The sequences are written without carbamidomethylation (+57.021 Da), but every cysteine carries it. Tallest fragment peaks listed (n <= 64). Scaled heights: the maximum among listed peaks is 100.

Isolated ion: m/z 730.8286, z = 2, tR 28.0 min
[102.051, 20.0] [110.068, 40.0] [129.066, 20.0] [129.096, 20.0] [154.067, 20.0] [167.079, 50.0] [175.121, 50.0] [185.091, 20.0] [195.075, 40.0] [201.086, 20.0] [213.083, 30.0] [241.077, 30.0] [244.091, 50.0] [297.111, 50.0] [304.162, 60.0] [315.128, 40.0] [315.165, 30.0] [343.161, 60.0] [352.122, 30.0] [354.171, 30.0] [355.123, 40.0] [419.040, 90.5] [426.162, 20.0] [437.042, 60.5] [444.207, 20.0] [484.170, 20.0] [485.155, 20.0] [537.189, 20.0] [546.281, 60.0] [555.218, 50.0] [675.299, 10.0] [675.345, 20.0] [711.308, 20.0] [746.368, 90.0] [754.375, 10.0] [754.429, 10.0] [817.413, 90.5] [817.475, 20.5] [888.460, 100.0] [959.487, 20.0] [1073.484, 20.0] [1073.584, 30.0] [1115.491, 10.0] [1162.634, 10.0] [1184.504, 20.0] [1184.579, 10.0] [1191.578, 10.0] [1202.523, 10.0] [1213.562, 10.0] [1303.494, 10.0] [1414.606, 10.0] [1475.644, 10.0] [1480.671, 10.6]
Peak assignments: 175.121 is y(1) +R; 304.162 is y(2) +E; 546.281 is y(4) +IE; 675.345 is y(5) +E; 746.368 is y(6) +A; 817.413 is y(7) +A; 888.460 is y(8) +A; 959.487 is y(9) +A; 1073.484 is y(10) +N; 1202.523 is y(11) +E; 1184.579 is y(11)-H2O; 241.077 is b(2)-H2O; 484.170 is b(4)-H2O; 485.155 is b(4)-NH3; 555.218 is b(5)-H2O; 102.051 is a(1); 201.086 is internal AE; 244.091 is internal EN; 315.128 is internal ENA; 343.161 is internal AAAE
Assignment: EEENAAAAEIEER - 0.99
Molecular formula: C58H93N17O27 | Calculated mass: 1459.6427 Da | Error: -0.0 ppm | Explained intensity: 50% | Cleavages seen: 10 of 12 | Order not shown by the fragments: I10-E11

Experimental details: Phosphoproteomic-style LC-MS/MS runs of what is probably Klebsiella pneumoniae, with peptides enriched by hydroxy acid-modified metal oxide chromatography (HAMMOC). Runs include enriched samples, a precipitate fraction and a magA-labelled sample set, each in duplicate. The digest was prepared with trypsin.